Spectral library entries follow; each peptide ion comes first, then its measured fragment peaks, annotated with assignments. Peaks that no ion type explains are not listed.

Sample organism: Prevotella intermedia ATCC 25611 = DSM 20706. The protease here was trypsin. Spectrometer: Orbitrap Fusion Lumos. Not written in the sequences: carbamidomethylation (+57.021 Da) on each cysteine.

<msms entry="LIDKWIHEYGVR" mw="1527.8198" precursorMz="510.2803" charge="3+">
<x>110.071 175.119 199.180 227.175 244.129 380.690 430.208 494.272 530.272 543.293 594.320 623.314 651.833 708.374 760.372 873.456 1059.534</x>
<rel>375 211 951 149 192 342 175 413 257 160 352 539 779 284 1000 626 422</rel>
<annotation>"H immonium" "y1" "a2" "b2" "int. DK" "y6^2" "int. DKW" "y4" "y8^2" "int. IDKW" "y9^2" "y5" "y10^2" "y11^2" "y6" "y7" "y8"</annotation>
</msms>
Match confidence: 99%

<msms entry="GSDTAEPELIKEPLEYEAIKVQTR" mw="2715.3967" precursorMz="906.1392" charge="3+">
<x>340.186 361.135 414.162 432.172 453.271 503.294 631.388 710.409 723.901 744.471 815.508 852.468 944.551 1078.601 1079.103 1107.614 1236.651 1446.792 1575.838 1703.930</x>
<rel>618 158 191 156 167 254 306 211 237 172 289 182 215 416 610 247 202 1000 289 253</rel>
<annotation>"int. PEL" "b4" "b5-H2O" "b5" "int. PELI" "y4" "y5" "int. PELIKE" "y12^2" "y6" "y7" "y14^2" "y8" "y18^2" "y18^2 isotope" "y9" "y10" "y12" "y13" "y14"</annotation>
</msms>
Match confidence: 99%

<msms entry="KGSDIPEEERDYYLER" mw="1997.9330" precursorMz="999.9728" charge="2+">
<x>175.119 273.155 304.163 370.172 388.183 417.246 473.272 501.267 636.798 741.328 743.372 749.843 797.381 797.875 806.385 858.400 935.924 990.966 991.464 1126.509 1255.555 1256.573 1481.652 1796.835 1824.822</x>
<rel>407 47 47 54 182 58 155 131 55 53 434 305 53 73 1000 101 113 175 423 49 59 202 268 45 123</rel>
<annotation>"y1" "b3" "y2" "b4-H2O" "b4" "y3" "a5" "b5" "y9^2" "y11-NH3^2" "y5" "y11^2" "y12-H2O^2" "y12-NH3^2" "y12^2" "y6" "y15^2" "precursor-H2O^2" "precursor-NH3^2" "y8-NH3" "y9-NH3" "b11" "y11-NH3" "a15" "b15"</annotation>
</msms>
Match confidence: 99%